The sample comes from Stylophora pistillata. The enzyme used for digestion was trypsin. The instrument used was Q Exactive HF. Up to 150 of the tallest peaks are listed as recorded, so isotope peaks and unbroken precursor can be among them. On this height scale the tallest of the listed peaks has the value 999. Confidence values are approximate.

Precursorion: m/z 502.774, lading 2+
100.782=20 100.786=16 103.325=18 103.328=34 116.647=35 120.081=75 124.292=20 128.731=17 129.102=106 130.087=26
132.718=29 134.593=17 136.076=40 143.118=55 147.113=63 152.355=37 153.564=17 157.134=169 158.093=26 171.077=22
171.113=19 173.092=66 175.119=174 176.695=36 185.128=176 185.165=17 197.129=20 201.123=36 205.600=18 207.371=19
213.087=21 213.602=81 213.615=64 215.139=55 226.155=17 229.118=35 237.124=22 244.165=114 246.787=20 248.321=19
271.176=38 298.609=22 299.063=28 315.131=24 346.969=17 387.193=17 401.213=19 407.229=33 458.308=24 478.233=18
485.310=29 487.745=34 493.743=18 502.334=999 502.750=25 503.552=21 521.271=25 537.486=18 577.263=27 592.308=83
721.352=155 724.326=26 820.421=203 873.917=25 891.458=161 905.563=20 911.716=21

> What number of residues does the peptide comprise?
Residue count: 9.

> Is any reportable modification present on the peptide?
No modification to report.

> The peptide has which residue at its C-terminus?
Lysine, i.e. K.

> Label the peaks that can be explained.
mz,ion
147.113,y1
244.165,y2
407.229,y3
521.271,y4
592.308,y5
721.352,y6
820.421,y7
891.458,y8
185.128,b2
129.102,y1-H2O
130.087,y1-NH3
226.155,y2-H2O
157.134,a2
143.118,internal-AV-CO
171.113,internal-AV
201.123,internal-VE-CO
229.118,internal-VE
315.131,internal-EAN
136.076,Imm-Y

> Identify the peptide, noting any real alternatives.
IAVEANYPK (99%)

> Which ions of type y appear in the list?
y1, y2, y3, y4, y5, y6, y7 and y8.

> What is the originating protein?
Matrix metalloproteinase-25 (Mmp25, A0A2B4SLF1), residues 488 to 496.

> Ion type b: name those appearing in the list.
b2.

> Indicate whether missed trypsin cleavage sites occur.
None.